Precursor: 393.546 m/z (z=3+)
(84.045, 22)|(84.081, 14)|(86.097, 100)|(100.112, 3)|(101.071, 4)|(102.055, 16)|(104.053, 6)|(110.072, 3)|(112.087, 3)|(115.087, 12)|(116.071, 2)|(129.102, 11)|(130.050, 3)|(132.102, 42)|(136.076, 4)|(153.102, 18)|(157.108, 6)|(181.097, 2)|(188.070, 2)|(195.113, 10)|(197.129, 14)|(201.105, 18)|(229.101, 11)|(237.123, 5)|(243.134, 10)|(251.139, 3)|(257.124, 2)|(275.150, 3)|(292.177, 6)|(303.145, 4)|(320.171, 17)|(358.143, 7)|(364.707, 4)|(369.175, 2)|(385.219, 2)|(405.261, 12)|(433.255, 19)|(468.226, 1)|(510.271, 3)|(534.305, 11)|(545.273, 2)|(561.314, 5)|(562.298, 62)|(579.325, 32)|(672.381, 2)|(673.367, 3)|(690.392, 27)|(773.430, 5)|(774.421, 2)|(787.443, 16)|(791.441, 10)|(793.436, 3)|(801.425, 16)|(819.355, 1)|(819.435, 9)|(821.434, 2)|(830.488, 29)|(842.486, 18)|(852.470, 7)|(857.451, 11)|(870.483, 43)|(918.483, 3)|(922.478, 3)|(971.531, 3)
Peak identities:
ion	m/z
imm(L/I)	86.097
b4	562.298
y1	132.102
b5	690.392
imm(E-H2O)	84.045
b3	433.255
PM-CO internal	201.105
b2	320.171
imm(E)	102.055
b6	787.443
imm(K-NH3)	84.081
a3	405.261
PM internal	229.101
a4	534.305
y2-H2O	243.134
PME internal	358.143
a2	292.177
imm(M)	104.053
imm(Y)	136.076
b2-NH3	303.145
b5-NH3	673.367
b7	918.483
imm(R-NH3)	112.087
b4-NH3	545.273
b5-H2O	672.381
b6-H2O++	385.219
Candidates, best first:
1. RYLEKPMEI, 99%
Modifications: none
Molecular formula: C53H87N13O15S
Theoretical neutral mass: 1177.6165 Da
Share of listed intensity explained: 59%
Bonds covered: 7 of 8
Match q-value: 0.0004
Protein: Signal transducer and activator of transcription 3 (STAT3, P40763)
Location: 93-101
Species: Homo sapiens
Precursor neutral mass: 1177.616 Da

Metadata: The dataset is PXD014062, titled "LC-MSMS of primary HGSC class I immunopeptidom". The sample is from Homo sapiens. Survey of the MHC class I immunopeptidome of primary high-grade serous ovarian cancer tumors to find tumor-specific antigens, including those from non-exonic and aberrantly expressed sequences. Each tumor was analysed separately, with some tumors injected twice; there are no treatment or control groups. Undigested sample; no protease applied. The data come from Q Exactive HF.